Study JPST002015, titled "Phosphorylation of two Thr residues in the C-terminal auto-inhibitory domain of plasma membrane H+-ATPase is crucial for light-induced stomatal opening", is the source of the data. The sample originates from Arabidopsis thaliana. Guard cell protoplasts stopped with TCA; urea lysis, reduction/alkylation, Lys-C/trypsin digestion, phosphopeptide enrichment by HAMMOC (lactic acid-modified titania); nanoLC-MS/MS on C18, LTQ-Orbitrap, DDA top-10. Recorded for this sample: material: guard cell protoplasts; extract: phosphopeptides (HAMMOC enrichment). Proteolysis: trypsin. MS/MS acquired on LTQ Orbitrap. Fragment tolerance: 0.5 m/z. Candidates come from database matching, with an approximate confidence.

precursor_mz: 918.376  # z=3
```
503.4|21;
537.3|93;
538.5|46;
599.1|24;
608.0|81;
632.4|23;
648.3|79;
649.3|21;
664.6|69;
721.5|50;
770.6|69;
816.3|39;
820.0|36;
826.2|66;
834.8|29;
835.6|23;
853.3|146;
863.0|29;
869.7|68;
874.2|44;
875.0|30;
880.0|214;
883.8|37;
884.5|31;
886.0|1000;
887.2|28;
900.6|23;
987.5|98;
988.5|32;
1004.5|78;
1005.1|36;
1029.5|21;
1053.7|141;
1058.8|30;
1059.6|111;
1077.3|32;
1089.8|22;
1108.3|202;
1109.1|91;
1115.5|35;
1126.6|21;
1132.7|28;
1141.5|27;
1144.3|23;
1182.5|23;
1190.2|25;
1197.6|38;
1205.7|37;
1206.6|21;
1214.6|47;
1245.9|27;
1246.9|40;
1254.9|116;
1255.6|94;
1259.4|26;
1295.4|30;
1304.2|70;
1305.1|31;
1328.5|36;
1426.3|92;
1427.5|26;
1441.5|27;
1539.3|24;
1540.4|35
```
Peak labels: y4+ (503.4), y5+ (632.4), y8+ (1029.5), y9+ (1144.3), y10+ (1259.4), y11+ (1426.3), y13++ (820.0), y14++ (883.8), y17++ (1053.7), y19++ (1182.5), b5+ (648.3), b7+ (874.2), b8+ (987.5), b9+ (1115.5), b10+ (1214.6), b10++ (608.0), b14++ (863.0), y7-H3PO4+ (816.3), y11-H3PO4+ (1328.5), y12-H3PO4+ (1441.5), y14-H3PO4++ (834.8), b19-H3PO4++ (1141.5), b20-H3PO4++ (1205.7), b21-H3PO4++ or b20++ (1254.9), parent-H3PO4+++ (886.0), b5+ 13C (649.3), b8+ 13C (988.5), y11+ 13C (1427.5)
Putative IDs:
1. NFKEEPEIQVLS(ph)DDDS(ph)DEEQVK (99%)
Molecular formula: C109H171N27O52P2; Bonds covered: 12 of 21; Stretches of unproven order: N1-K3, P6-E7, D15-D17, E19-K22